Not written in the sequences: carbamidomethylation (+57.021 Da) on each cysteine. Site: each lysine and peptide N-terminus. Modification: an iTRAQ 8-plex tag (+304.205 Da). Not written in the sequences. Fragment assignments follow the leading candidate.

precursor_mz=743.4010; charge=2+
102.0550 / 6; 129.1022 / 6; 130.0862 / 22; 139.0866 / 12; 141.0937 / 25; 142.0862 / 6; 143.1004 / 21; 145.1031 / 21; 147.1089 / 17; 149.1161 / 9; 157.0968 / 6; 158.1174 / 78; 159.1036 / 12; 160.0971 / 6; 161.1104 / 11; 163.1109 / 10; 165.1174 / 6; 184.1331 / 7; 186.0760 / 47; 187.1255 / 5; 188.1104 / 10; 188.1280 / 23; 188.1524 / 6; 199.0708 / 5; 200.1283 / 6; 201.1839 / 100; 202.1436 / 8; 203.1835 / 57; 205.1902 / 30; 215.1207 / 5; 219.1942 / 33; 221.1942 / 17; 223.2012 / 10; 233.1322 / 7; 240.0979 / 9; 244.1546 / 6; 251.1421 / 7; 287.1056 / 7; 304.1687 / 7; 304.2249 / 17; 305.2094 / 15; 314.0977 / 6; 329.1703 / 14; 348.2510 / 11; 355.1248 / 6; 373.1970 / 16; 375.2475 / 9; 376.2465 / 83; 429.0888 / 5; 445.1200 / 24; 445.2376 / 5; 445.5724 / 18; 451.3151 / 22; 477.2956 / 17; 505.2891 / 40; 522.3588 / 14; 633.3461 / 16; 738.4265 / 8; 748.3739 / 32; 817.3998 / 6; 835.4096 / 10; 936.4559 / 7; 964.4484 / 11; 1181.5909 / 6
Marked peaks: y1+ +K = 451.32, y4+ +SEA = 738.43, b1+ +A = 376.25, b2+ +E = 505.29, b3+ +Q = 633.35, b4+ +D = 748.37, b5+ +S = 835.41, b6+ +E = 964.45, b5-H2O+ = 817.40, a1+ = 348.25, a2+ = 477.30, a6+ = 936.46, Imm-E = 102.06, intact tag = 305.21
ID: AEQDSEAK (prob. 99%)
PTMs: only the fixed ones
Formula: C48[13C]14H104N16[15N]2O23
Calculated mass: 1484.7932 Da
Error: -3.9 ppm
Matched intensity: 26%
Source protein: Serine beta-lactamase-like protein LACTB, mitochondrial (Lactb, D3ZFJ6)
Precursor neutral mass: 1484.787 Da
Stretches of unproven order: none

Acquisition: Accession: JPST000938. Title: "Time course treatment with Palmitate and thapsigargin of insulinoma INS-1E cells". This sample is of Rattus rattus origin. The sample: material: INS-1E insulinoma cells; strain: INS-1E. The enzyme used for digestion was trypsin. Spectra were acquired by HCD fragmentation; the instrument was LTQ Orbitrap Velos.